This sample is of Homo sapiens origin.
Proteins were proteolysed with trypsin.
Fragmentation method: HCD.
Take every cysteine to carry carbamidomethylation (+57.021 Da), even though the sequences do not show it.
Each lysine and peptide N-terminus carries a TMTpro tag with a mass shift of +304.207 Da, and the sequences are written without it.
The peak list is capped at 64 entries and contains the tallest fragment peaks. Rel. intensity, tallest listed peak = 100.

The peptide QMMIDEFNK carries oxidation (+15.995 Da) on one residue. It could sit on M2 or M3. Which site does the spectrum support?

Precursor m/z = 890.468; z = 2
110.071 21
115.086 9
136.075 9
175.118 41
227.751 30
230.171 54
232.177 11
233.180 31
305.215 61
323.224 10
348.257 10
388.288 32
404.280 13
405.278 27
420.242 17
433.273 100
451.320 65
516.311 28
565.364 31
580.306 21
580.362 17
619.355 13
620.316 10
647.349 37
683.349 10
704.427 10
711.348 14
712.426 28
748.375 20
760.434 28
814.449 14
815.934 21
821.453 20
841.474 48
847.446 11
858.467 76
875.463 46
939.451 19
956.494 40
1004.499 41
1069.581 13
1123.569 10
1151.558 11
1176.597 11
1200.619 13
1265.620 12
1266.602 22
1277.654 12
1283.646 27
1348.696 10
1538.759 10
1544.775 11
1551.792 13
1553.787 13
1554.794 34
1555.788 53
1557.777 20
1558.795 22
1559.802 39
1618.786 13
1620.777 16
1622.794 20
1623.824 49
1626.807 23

On the basis of b2 at 580.306 and y7 at 1200.619, the site that fits is M2, not M3. Answer: M2 (QM[Oxidation]MIDEFNK).

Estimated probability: 99%
Peak annotations: whole tag (305.215), a1 (405.278), b1 (433.273), y1 (451.320), b2-CH4SO (516.311), y2 (565.364), b2 (580.306), b3-CH4SO (647.349), a3 (683.349), b3 (711.348), y3 (712.426), b4-CH4SO (760.434), y4 (841.474), precursor-CH4SO++ (858.467), b5-CH4SO (875.463), b5 (939.451), y5 (956.494), b6-CH4SO (1004.499), y6 (1069.581), y7 (1200.619)